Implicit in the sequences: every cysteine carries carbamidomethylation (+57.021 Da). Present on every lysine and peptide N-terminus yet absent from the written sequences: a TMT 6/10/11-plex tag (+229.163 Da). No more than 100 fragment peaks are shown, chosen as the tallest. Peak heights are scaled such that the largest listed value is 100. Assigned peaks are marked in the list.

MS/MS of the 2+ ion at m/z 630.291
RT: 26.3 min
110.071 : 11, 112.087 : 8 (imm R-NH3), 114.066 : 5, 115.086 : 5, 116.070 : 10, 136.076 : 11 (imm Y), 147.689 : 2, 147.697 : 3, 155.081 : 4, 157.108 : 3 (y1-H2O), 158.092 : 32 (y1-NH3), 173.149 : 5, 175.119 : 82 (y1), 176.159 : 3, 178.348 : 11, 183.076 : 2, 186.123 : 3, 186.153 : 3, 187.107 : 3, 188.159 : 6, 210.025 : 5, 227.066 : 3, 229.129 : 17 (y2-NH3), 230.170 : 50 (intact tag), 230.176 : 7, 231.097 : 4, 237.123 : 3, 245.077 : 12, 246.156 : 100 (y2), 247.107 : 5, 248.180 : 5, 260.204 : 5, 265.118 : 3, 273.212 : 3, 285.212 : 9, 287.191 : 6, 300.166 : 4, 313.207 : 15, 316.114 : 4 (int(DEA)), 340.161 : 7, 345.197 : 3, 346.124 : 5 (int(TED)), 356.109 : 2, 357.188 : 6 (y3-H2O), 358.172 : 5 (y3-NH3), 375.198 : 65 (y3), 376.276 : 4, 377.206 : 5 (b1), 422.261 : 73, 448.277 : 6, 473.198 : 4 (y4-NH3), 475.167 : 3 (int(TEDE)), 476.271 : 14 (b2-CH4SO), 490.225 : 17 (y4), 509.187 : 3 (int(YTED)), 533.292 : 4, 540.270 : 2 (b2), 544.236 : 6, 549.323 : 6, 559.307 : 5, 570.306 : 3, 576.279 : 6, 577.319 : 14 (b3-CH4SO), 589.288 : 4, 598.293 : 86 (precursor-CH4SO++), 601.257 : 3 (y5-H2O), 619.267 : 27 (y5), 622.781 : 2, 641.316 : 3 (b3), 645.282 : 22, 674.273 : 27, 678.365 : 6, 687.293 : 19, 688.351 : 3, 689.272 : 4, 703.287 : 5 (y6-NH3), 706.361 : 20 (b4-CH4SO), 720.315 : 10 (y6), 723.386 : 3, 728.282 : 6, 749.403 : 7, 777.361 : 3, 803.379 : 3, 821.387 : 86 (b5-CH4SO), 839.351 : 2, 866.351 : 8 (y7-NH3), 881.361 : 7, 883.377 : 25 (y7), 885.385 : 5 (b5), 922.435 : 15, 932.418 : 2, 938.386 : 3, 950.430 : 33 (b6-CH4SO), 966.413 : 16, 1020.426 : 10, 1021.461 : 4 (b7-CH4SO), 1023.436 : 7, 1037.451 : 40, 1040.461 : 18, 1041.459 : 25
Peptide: M[Oxidation]YTEDEAR
Estimated probability: 99%
Formula: C49[13C]4H83N12[15N]O20S
Monoisotopic mass: 1258.5703 Da
Matched intensity: 58%
Source protein: Acylphosphatase-2 (ACYP2, P14621)
Measured neutral mass: 1258.567 Da
Order not fixed by the main ion series: none

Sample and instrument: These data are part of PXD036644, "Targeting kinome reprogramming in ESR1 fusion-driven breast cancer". Species listed for the study: Homo sapiens and Mus musculus. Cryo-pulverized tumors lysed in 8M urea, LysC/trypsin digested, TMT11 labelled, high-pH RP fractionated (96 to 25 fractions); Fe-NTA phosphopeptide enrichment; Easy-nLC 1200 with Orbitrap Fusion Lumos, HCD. The sample: material: patient-derived xenograft tumor; clinical group: ER-positive breast cancer; fraction: 04. Proteolysis was carried out with trypsin. Method used for fragmentation: HCD.